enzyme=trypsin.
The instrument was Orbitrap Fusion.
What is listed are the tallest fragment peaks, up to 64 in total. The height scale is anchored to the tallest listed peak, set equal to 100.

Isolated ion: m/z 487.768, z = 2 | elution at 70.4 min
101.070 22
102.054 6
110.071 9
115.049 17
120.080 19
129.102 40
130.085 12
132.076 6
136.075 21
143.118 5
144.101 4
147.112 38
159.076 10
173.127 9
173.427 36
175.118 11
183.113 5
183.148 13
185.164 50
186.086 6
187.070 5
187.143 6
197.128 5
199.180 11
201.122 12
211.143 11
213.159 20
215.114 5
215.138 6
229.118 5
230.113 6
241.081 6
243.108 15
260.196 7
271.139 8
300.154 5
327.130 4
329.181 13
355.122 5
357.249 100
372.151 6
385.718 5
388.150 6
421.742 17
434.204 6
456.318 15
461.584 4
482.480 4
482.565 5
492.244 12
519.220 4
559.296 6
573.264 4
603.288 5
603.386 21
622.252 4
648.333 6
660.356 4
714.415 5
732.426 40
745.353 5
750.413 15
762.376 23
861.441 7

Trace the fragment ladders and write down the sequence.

The neutral mass of the precursor (m/z 487.768, 2+) is 973.521 Da.

Take water plus a proton (19.018) as the start and read the y series from the C-terminus:
y1 147.112: +128.094 = K
y2 260.196: +113.084 = L/I
y3 357.249: +97.053 = P
y4 456.318: +99.069 = V
y5 603.386: +147.068 = F
y6 732.426: +129.040 = E
MH+ minus the last y ion: 242.10 = a gap (could be N + Q, in either order)

b ladder from the N-terminus, baseline proton = 1.007:
b? 115.049: +114.042 = perhaps N, or G + G
b? 243.108: +128.059 = Q
b? 372.151: +129.043 = E
b? 519.220: +147.069 = F

These steps get as far as {114.042}QEFVPLK, leaving the gaps open. L = Leu or Ile.

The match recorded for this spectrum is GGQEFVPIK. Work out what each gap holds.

114.042 = GG (calculated 114.043)
Total: 973.523 Da calculated, 973.521 Da from the precursor.

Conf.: firm, 99%
Fragment annotation: 357.249 [y3], 129.102 [y1-H2O], 732.426 [y6], 147.112 [y1], 101.070 [imm(Q)], 603.386 [y5], 120.080 [imm(F)], 115.049 [b2], 421.742 [y7-H2O^2], 456.318 [y4], 243.108 [b3], 130.085 [y1-NH3], 260.196 [y2], 102.054 [imm(E)], 372.151 [b4], 714.415 [y6-H2O], 355.122 [b4-NH3], 215.114 [a3], 519.220 [b5]